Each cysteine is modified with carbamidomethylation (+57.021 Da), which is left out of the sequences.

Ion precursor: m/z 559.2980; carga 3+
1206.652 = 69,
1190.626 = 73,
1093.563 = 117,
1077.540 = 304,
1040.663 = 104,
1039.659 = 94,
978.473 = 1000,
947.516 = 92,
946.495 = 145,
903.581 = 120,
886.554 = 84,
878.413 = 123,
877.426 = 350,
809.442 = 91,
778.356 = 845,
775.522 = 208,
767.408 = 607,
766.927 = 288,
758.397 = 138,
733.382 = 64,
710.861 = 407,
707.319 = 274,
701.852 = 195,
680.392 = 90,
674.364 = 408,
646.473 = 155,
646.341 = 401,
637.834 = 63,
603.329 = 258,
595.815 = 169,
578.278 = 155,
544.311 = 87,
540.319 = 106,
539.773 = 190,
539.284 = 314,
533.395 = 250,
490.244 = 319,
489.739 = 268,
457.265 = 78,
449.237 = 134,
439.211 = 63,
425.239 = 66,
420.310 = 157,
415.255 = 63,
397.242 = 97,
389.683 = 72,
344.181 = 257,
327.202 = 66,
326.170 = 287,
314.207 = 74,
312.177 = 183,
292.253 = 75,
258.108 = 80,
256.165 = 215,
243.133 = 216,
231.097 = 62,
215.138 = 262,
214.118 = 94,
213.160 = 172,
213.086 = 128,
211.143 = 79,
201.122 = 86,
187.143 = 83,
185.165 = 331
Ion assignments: int(LV-CO) 185.165, int(TL-CO) 187.143, int(VT) 201.122, int(ET-H2O) 213.086, int(LV) 213.160, int(TL) 215.138, int(ET) 231.097, int(LE) 243.133, b2+ 256.165, y2+ 312.177, int(TLV) 314.207, int(LET-H2O) 326.170, int(LET) 344.181, y6++ 389.683, int(TLVT) 415.255, y3+ 449.237, int(LETL) 457.265, y8++ 489.739, y8++ isotope 490.244, y4+ 578.278, y10++ 595.815, y11++ 646.341, b6-H2O+ 680.392, y12-H2O++ 701.852, y5+ 707.319, y12++ 710.861, y13-H2O++ 758.397, y13++ 767.408, y6+ 778.356, y7+ 877.426, y8+ 978.473, y9+ 1077.540, y10+ 1190.626
Sequence: [Carbamyl]-VLETLVTVAEEHHR
Confidence: firm
Modified residues: carbamylation on the N-terminus
Molecular formula: C72H118N22O24
Monoisotopic mass: 1674.8689 Da
Error: +1.9 ppm
Intensity explained: 66%
Bond coverage: 12 of 13
Source protein: HEAT repeat-containing protein 5A (HEATR5A, Q86XA9)
Location: 1926-1939
Organism: Homo sapiens
Observed mass: 1674.872 Da
Order not shown by the fragments: H13-R14

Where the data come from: This one is from Homo sapiens. Conditions of this sample: strain: BT-474; material: cultured breast cancer cells; extract: full proteome, hydrophilic strong anion exchange fractionation; fraction: 15. The sample was digested using trypsin. The method of fragmentation was HCD.